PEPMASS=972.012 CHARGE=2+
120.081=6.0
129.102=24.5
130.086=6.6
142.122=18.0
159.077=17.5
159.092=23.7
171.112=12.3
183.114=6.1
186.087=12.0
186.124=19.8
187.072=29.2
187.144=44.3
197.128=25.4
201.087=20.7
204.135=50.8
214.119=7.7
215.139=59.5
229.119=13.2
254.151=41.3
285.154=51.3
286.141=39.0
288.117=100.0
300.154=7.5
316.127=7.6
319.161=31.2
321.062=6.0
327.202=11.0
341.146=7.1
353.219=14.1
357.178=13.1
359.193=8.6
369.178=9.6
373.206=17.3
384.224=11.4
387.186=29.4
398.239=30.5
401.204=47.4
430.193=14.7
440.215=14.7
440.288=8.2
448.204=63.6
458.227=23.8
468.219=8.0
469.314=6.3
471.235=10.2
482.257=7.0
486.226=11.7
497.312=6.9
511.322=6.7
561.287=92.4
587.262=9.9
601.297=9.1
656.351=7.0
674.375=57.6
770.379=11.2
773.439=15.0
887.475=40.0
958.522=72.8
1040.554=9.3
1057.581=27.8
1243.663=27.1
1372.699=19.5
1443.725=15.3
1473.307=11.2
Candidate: ITGEVAEWVANVLIEDGK
Reliability: 0.99
Not ruled out: nothing close
Modified residues: none
Molecular formula: C87H139N21O29
Explained intensity: 87%
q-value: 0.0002
From protein: C_GCAxxG_C_C family protein (TPE_0928, S6A892)
Measured neutral mass: 1942.009 Da
Order taken from the database: I1-T2, G3-E4, G17-K18
Marked peaks: 288.12 -> int(TGE); 561.29 -> y5; 958.52 -> y9; 448.20 -> y4; 215.14 -> b2; 674.38 -> y6; 285.15 -> int(VAN); 204.14 -> y2; 401.20 -> b4; 187.14 -> a2; 254.15 -> b3-18; 887.48 -> y8; 286.14 -> int(GEV); 319.16 -> y3; 398.24 -> int(ANVL); 387.19 -> int(TGEV); 187.07 -> int(GE); 1057.58 -> y10; 1243.66 -> y11; 197.13 -> b2-18; 129.10 -> y1-18; 159.09 -> immonium W; 201.09 -> int(AE); 186.12 -> y2-18; 1372.70 -> y12; 159.08 -> int(TG); 373.21 -> a4; 1443.73 -> y13; 773.44 -> y7; 430.19 -> y4-18; 229.12 -> int(EV); 357.18 -> int(GEVA); 171.11 -> int(VA); 186.09 -> int(AN); 384.22 -> int(VANV); 327.20 -> int(NVL); 471.24 -> int(WVAN); 1040.55 -> y10-17; 440.29 -> int(NVLI); 214.12 -> int(NV); 316.13 -> int(EW); 300.15 -> int(EVA); 482.26 -> b5-18; 656.35 -> y6-18; 130.09 -> y1-17

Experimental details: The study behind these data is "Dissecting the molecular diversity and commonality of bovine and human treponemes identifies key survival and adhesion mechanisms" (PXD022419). The sample: organism: Treponema pedis; material: cell pellet. Protease for the digest: trypsin. Instrument | Q Exactive.